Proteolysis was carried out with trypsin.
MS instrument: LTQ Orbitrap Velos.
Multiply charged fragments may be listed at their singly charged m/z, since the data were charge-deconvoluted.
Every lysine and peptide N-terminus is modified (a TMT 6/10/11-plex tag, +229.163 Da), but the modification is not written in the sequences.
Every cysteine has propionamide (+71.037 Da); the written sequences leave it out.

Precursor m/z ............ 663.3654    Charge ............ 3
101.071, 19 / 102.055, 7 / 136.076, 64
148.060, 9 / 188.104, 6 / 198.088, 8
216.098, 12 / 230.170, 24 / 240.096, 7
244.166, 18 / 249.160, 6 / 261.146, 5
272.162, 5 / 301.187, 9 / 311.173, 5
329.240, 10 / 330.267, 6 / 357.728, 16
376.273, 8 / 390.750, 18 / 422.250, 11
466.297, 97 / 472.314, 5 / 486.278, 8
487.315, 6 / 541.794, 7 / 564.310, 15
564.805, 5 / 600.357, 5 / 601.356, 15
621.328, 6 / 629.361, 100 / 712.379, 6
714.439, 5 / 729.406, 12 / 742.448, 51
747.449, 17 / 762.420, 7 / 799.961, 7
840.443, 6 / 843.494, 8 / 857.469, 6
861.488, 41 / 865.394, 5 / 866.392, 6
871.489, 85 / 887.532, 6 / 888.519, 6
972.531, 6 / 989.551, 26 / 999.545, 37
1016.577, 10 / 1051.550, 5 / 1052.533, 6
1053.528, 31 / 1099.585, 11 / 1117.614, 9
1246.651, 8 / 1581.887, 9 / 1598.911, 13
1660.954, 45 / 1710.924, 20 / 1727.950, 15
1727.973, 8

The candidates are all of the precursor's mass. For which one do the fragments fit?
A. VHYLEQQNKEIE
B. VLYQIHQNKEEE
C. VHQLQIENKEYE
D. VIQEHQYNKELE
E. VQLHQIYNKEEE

A: VHYLEQQNKEIE. Matched b and y ions by option: 18 for A, 2 for B, 3 for C, 10 for D and 2 for E.

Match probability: 0.99
Fragment annotation: b3 (629.361) | b2 (466.297) | b5 (871.489) | imm. Y (136.076) | b4 (742.448) | y5 (861.488) | b6 (999.545) | y6 (989.551) | tag ion (230.170) | b10-NH3 (1710.924) | imm. Q (101.071) | y4 (747.449) | b7²⁺ (564.310) | b10 (1727.950) | NKE internal (601.356) | b9 (1598.911) | y7-H2O (1099.585) | y5-H2O²⁺ (422.250) | b1 (329.240) | b9-NH3 (1581.887) | y1 (148.060) | y7 (1117.614) | y6-H2O²⁺ (486.278) | y8 (1246.651) | a5 (843.494) | b9²⁺ (799.961) | imm. E (102.055) | y6-NH3 (972.531) | b8²⁺ (621.328) | NKEI internal (714.439) | y2 (261.146)